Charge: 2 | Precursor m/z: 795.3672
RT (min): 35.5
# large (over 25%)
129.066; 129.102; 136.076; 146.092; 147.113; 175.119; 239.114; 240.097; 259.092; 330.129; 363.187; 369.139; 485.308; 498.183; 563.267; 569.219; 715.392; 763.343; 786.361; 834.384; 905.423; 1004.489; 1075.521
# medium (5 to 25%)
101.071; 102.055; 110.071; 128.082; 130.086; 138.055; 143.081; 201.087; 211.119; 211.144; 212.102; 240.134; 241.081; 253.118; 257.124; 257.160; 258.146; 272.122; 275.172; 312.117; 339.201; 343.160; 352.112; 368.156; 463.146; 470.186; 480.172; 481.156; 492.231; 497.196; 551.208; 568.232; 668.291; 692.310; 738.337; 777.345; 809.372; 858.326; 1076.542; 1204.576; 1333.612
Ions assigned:
147.11,y1
363.19,y3
492.23,y4
563.27,y5
692.31,y6
763.34,y7
834.38,y8
905.42,y9
1004.49,y10
1075.52,y11
1204.58,y12
1333.61,y13
257.12,b2
129.10,y1-18
130.09,y1-17
258.15,y2-18
239.11,b2-18
240.10,b2-17
368.16,b3-18
369.14,b3-17
497.20,b4-18
498.18,b4-17
568.23,b5-18
569.22,b5-17
668.29,b6-17
738.34,b7-18
809.37,b8-18
101.07,a1
786.36,precursor-18^2+
143.08,int(AA)
201.09,int(EA)
241.08,int(EE-18)
259.09,int(EE)
272.12,int(AAE)
312.12,int(EEA-18)
330.13,int(EEA)
343.16,int(AAAE)
102.06,Imm-E
Shortlist:
1) QQEEAVAAAEAESEK (0.99)
Molecular formula: C64H104N18O29
Precursor error: -1.1 ppm
Intensity explained: 69%
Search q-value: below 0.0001
Source protein: Pre-mRNA-splicing factor CWC22 homolog (ncm, Q9VJ87)

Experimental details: Taxon: Drosophila melanogaster. Proteolytic enzyme: trypsin. Tandem mass spectra were obtained on Q Exactive by means of HCD fragmentation.